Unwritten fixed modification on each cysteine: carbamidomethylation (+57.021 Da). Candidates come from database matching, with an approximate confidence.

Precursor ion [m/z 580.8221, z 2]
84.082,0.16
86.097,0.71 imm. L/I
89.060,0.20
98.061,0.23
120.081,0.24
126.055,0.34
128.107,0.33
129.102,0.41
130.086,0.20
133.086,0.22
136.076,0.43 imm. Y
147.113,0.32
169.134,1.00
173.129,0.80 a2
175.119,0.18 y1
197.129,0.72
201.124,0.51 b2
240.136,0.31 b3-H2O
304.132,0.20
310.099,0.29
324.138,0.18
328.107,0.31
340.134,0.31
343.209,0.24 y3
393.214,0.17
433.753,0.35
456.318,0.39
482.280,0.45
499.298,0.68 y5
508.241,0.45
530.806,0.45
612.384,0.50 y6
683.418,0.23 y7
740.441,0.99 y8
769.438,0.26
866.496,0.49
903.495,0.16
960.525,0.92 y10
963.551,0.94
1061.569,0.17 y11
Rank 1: VTGYGALGVAPR [very high, 99%]
Modified residues: none | Formula: C52H85N15O15 | Theoretical neutral mass: 1159.6350 Da | Precursor mass error: -4.6 ppm | Matched intensity: 41% | Protein match: Serine/threonine protein kinase (MXAN_4434, Q1D418) | Precursor neutral mass: 1159.630 Da

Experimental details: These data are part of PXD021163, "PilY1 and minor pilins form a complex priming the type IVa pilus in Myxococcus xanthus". Taxon: Myxococcus xanthus DK 1622. The digestion used trypsin. The spectra were recorded on Q Exactive.